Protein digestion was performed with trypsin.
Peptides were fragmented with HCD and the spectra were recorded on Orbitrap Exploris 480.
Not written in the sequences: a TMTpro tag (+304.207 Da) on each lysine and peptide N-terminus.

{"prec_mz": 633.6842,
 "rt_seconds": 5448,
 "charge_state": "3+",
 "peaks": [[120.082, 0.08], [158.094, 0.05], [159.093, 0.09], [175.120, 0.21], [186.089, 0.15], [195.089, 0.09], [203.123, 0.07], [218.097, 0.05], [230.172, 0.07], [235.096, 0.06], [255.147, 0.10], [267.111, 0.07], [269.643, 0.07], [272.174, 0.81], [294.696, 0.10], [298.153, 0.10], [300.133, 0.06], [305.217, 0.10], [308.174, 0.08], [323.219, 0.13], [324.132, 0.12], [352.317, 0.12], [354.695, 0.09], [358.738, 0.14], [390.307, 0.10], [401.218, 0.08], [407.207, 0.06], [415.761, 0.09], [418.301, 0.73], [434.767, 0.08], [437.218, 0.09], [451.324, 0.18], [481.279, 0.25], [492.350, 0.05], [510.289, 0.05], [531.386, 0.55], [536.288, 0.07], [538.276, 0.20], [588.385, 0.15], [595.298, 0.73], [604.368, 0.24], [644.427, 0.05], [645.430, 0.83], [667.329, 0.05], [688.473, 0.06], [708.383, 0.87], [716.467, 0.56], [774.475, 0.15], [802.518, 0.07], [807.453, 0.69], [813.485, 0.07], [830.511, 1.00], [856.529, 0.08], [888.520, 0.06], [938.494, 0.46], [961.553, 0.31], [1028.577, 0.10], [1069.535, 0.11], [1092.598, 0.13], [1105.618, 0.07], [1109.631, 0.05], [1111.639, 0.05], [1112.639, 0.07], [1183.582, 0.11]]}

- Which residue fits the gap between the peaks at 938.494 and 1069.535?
  The residue matching the gap of 131.041 is methionine (M), residue mass 131.040.

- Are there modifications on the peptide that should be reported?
  No modifications to list.

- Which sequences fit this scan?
  LINANMMVLGHEPR (99%)

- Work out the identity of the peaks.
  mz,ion
158.094,y1-NH3+
175.120,y1+
186.089,NA internal
195.089,GH internal
255.147,y2-NH3+
267.111,HE internal
269.643,y4++
272.174,y2+
298.153,y5++
300.133,NAN internal
305.217,whole tag
308.174,LGH internal
324.132,GHE internal
354.695,y6++
390.307,a1+
401.218,y3+
418.301,b1+
437.218,LGHE internal
531.386,b2+
538.276,y4+
595.298,y5+
645.430,b3+
688.473,a4+
708.383,y6+
716.467,b4+
802.518,a5+
807.453,y7+
813.485,b5-NH3+
830.511,b5+
938.494,y8+
961.553,b6+
1069.535,y9+
1092.598,b7+
1183.582,y10+

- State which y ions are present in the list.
  y1, y2, y3, y4, y5, y6, y7, y8, y9 and y10.

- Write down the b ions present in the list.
  b1, b2, b3, b4, b5, b6 and b7.

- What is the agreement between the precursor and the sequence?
  Error in ppm: +6.1 (calculated m/z 633.6803).

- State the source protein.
  26S proteasome non-ATPase regulatory subunit 14 (Psmd14, O35593), residues 162 to 175.